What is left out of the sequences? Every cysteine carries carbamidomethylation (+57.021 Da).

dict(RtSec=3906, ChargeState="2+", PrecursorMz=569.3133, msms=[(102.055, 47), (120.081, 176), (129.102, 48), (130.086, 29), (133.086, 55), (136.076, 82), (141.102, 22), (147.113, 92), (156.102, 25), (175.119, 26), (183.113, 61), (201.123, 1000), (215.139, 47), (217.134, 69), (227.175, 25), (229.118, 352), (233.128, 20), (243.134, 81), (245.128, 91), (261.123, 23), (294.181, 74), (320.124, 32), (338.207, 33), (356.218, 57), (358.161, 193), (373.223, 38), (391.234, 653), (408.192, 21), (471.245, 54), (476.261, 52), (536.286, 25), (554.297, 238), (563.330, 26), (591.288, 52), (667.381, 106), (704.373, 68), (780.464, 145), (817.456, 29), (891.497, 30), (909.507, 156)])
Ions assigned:
- 147.113: y_1
- 294.181: y_2
- 391.234: y_3
- 554.297: y_4
- 667.381: y_5
- 780.464: y_6
- 909.507: y_7
- 229.118: b_2
- 358.161: b_3
- 471.245: b_4
- 129.102: y_1-H2O
- 130.086: y_1-NH3
- 373.223: y_3-H2O
- 536.286: y_4-H2O
- 891.497: y_7-H2O
- 201.123: a_2
- 215.139: internal LE-CO
- 217.134: internal PF-CO
- 227.175: internal LL
- 233.128: internal YP-CO
- 243.134: internal LE
- 245.128: internal PF
- 261.123: internal YP
- 338.207: internal LEL-H2O
- 356.218: internal LEL
- 408.192: internal YPF
- 102.055: immonium E
- 120.081: immonium F
- 136.076: immonium Y
Ranking:
1. DLELLYPFK - 99%
Explained intensity: 90%
Bond coverage: 7 of 8
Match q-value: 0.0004
Protein: Epoxide hydrolase 1 (Ephx1, Q9D379)
Protein positions: 278-286
Order not shown by the fragments: D1-L2

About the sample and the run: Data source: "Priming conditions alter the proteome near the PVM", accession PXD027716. Species of origin: Mus musculus. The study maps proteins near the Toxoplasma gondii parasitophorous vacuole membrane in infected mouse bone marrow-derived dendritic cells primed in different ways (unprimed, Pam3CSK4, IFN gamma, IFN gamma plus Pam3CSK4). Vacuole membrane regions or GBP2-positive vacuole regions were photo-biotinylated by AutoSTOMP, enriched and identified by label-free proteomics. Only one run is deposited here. Sample conditions: strain: T. gondii ME49 expressing GFP and luciferase; material: bone marrow-derived dendritic cells; treatment: Toxoplasma gondii infection; time: 2 h post-infection. Digestion was done with trypsin. The spectra come from Q Exactive HF, and fragmentation was by HCD.